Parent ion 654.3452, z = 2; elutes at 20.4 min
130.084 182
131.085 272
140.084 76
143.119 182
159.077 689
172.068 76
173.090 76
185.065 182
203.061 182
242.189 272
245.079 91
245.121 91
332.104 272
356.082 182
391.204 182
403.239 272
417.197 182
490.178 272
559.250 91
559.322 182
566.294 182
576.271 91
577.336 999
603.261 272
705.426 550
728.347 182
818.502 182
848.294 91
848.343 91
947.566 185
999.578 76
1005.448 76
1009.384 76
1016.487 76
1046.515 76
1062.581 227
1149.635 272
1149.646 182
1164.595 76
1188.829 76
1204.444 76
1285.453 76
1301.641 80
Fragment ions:
130.084 → y1-NH3
159.077 → b2
245.079 → DE internal
490.178 → b5
577.336 → y5
603.261 → b6
705.426 → y6
818.502 → y7
947.566 → y8
1062.581 → y9
1149.635 → y10
Proposed sequence: SASDEIKPGLYK 99%
Modifications: none | Elemental formula: C58H94N14O20 | Theoretical neutral mass: 1306.6769 Da | Share of listed intensity explained: 47% | Neutral mass: 1306.676 Da | Stretches of unproven order: S1-A2, P8-K12

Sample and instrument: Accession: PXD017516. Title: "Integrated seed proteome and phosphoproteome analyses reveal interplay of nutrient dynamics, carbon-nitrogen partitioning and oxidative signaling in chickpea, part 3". In terms of species, the sample is from Cicer arietinum. Cleaved with trypsin. Acquisition was done on TripleTOF 6600.